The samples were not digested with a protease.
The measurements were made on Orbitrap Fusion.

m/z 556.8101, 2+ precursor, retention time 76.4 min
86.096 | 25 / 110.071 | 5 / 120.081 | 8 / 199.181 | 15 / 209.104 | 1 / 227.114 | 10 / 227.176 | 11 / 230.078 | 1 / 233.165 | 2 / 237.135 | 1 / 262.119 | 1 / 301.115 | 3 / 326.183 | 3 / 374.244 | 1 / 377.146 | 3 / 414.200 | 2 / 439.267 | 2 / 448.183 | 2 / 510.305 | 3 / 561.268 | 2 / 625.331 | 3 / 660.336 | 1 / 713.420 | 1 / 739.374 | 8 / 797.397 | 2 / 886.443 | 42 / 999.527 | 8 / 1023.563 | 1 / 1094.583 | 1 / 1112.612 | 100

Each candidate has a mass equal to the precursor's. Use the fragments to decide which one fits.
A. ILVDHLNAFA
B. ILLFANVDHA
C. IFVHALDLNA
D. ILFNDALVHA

Option D. The number of matched b and y ions is 4 for A, 5 for B, 2 for C and 11 for D.

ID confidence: near certain
Ion assignments:
m/z 86.096: imm(L/I)
m/z 110.071: imm(H)
m/z 120.081: imm(F)
m/z 199.181: a2
m/z 209.104: y2-H2O
m/z 227.114: y2
m/z 227.176: b2
m/z 230.078: internal-ND
m/z 237.135: internal-VH
m/z 262.119: internal-FN
m/z 301.115: internal-NDA
m/z 326.183: y3
m/z 374.244: b3
m/z 377.146: internal-FND
m/z 414.200: internal-NDAL
m/z 439.267: y4
m/z 448.183: internal-FNDA
m/z 510.305: y5
m/z 625.331: y6
m/z 739.374: y7
m/z 886.443: y8
m/z 999.527: y9
m/z 1023.563: b9
m/z 1112.612: precursor